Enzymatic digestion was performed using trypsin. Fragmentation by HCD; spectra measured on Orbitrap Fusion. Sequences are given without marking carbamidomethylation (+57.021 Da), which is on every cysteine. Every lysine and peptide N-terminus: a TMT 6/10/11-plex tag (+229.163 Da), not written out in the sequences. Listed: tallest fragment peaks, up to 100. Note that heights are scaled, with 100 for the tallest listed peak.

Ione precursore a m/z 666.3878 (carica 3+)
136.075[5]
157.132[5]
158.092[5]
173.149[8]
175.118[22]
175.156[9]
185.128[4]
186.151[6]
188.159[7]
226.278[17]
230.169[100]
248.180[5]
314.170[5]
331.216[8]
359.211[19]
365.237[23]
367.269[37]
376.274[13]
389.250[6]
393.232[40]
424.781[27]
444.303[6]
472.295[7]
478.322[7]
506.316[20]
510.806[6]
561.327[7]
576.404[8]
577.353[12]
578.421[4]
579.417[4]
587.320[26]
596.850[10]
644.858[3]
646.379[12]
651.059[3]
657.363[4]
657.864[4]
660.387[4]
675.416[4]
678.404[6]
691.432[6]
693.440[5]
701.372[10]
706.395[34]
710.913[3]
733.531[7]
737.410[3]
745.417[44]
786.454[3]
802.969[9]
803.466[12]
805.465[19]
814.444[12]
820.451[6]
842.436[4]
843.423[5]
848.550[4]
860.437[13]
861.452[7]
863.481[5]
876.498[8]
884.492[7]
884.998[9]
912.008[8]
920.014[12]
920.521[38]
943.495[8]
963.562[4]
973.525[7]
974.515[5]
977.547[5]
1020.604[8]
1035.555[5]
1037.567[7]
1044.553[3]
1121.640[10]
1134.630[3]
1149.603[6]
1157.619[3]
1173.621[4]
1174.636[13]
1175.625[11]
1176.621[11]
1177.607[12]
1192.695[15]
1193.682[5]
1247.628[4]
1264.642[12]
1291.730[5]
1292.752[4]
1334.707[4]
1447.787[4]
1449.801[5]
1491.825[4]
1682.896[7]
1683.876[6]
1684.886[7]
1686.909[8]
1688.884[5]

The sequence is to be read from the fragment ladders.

The precursor ion at m/z 666.3878 carries charge 3+, so its neutral mass is 1996.142 Da.

For the y series, read from the C-terminus and start from water plus a proton (19.018):
y1 376.274: +357.256 = K(+229.16)
y2 733.531: +357.257 = K(+229.16)
y3 848.550: +115.019 = D
y5 1020.604: +172.054 = tentatively D + G, order unknown
y6 1121.640: +101.036 = T
y7 1192.695: +71.055 = A
y? 1491.825: +299.130 = a gap that this step does not resolve
From the final y ion to the full peptide (MH+): 505.32 = tentatively L/I + Y, after taking off the terminal +229.16, order unknown

The b series is read from the N-terminus and starts from a proton (1.007):
b1 393.232: +392.225 = Y with the terminal +229.16
b2 506.316: +113.084 = L/I
b3 577.353: +71.037 = A
b4 706.395: +129.042 = E
b5 805.465: +99.070 = V
b6 876.498: +71.033 = A
b7 977.547: +101.049 = T
b9 1149.603: +172.056 = tentatively D + G, order unknown
Interval from the last b ion to the full peptide (MH+ less H2O): 829.54 = a gap that this step does not resolve

Result: YLAEVAT<172.056>DKK, incomplete where a mass is shown. Read L as L or I.

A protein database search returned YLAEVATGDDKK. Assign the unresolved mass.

172.056: GD, 172.048 by calculation
Its calculated mass is 1996.145 Da, and the precursor gives 1996.142.

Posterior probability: 99%
Fragment assignments: y(1) +K (376.274); y(2) +K (733.531); y(2)^2 (367.269); y(3) +D (848.550); y(3)^2 (424.781); y(5) +GD (1020.604); y(5)^2 (510.806); y(6) +T (1121.640); y(6)^2 (561.327); y(7) +A (1192.695); y(7)^2 (596.850); y(8)^2 +V (646.379); y(9)^2 +E (710.913); y(10) +A (1491.825); y(11)^2 +L (802.969); b(1) +Y (393.232); b(2) +L (506.316); b(3) +A (577.353); b(4) +E (706.395); b(5) +V (805.465); b(6) +A (876.498); b(7) +T (977.547); b(9) +GD (1149.603); y(10)-H2O^2 (737.410); a(1) (365.237); a(2) (478.322); a(4) (678.404); parent-H2O^3 (660.387); internal LAE (314.170); Imm-Y (136.075); tag ion (230.169); y(11)^2+i (803.466)